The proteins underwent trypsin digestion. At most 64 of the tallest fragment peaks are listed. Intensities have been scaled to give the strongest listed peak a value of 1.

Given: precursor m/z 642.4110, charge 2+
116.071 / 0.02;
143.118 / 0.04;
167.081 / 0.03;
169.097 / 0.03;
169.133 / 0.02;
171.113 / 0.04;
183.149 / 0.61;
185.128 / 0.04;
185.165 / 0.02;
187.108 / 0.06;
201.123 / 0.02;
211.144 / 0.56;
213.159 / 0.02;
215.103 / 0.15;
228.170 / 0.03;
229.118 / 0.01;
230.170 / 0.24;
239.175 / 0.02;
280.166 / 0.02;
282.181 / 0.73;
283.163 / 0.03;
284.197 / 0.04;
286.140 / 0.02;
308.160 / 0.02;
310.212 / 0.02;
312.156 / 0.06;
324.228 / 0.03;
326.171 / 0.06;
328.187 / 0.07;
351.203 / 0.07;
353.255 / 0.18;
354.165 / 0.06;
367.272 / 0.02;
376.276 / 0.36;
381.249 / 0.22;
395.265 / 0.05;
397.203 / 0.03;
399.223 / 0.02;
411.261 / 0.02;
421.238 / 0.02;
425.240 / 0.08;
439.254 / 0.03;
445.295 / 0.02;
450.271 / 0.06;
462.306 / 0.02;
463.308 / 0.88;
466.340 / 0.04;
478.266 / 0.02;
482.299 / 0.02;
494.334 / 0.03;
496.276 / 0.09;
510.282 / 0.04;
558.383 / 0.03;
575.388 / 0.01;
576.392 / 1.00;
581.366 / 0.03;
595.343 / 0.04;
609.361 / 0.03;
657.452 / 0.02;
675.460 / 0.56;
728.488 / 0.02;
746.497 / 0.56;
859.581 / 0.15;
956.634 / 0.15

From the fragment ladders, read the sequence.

The precursor at m/z 642.4110, charge 2+, has a neutral mass of 1282.807 Da.

y series, C-terminal end first, starting from the mass of water plus a proton (19.018):
y1 376.276: +357.258 = K(+229.16)
y2 463.308: +87.032 = S
y3 576.392: +113.084 = L/I
y4 675.460: +99.068 = V
y5 746.497: +71.037 = A
y6 859.581: +113.084 = L/I
y7 956.634: +97.053 = P
From the final y ion to the full peptide (MH+): 327.18 = an unassigned stretch

The b series is read from the N-terminus and starts from a proton (1.007):
b2 215.103: +214.096 = perhaps D + V (order unknown)
b3 328.187: +113.084 = L/I
b4 425.240: +97.053 = P
b6 609.361: +184.121 = perhaps A + L/I (order unknown)

These steps get as far as [214.096]LPLAVLSK(tmt), leaving the gaps open. Read L as L or I.

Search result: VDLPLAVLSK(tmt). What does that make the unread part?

Gap 214.096 -> VD (214.095)
Calculated mass 1282.806 Da; observed 1282.807 Da.

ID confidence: 99%
Peak annotations: int. AV-CO 143.118 | int. AV 171.113 | int. LP-CO 183.149 | int. LA 185.128 | int. VL-CO 185.165 | a2+ 187.108 | int. LS 201.123 | int. LP 211.144 | int. VL 213.159 | b2+ 215.103 | int. DL 229.118 | intact tag 230.170 | int. PLA 282.181 | int. LAV 284.197 | int. LPL 324.228 | int. DLP 326.171 | b3+ 328.187 | y1+ 376.276 | int. PLAV 381.249 | int. LPLA 395.265 | b4+ 425.240 | int. DLPL 439.254 | y2-H2O+ 445.295 | y2+ 463.308 | int. PLAVL 494.334 | y3-H2O+ 558.383 | y3+ 576.392 | a6+ 581.366 | b6+ 609.361 | y4-H2O+ 657.452 | y4+ 675.460 | y5-H2O+ 728.488 | y5+ 746.497 | y6+ 859.581 | y7+ 956.634